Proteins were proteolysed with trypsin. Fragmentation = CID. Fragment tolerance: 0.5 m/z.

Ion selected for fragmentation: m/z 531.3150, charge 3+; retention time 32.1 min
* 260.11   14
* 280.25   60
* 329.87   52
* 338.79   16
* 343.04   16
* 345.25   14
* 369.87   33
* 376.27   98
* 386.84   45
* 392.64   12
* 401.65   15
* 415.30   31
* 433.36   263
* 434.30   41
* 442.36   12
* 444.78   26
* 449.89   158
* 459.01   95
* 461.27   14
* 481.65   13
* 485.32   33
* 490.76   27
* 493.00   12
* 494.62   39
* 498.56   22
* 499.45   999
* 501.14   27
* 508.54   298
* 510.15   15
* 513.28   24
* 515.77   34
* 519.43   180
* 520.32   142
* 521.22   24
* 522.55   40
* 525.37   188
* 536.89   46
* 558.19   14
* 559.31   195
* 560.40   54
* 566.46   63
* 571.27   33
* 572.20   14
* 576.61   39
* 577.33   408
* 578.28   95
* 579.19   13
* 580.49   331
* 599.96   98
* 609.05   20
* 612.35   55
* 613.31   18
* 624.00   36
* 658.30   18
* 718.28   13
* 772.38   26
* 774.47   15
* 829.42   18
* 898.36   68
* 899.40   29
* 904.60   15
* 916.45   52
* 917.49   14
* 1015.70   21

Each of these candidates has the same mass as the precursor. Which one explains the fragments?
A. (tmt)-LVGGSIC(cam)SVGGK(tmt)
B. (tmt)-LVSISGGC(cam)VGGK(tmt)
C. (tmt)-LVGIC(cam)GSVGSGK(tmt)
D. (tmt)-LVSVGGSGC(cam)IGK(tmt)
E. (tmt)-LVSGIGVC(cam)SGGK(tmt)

C. Matched b and y ion counts: 8 for A, 5 for B, 14 for C, 5 for D and 7 for E.

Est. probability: 99%
Explained peaks: 376.27 y1; 433.36 y2; 434.30 y2 isotope; 449.89 b7-H2O^2; 459.01 b7^2; 490.76 y8^2; 499.45 b3 or b8-H2O^2; 508.54 b8^2; 525.37 p-H2O^3; 536.89 b9^2; 559.31 y4-H2O; 577.33 y4; 578.28 y4 isotope; 580.49 b10^2; 599.96 b11-H2O^2; 612.35 b4; 613.31 b4 isotope; 772.38 b5; 916.45 b7; 917.49 b7 isotope; 1015.70 b8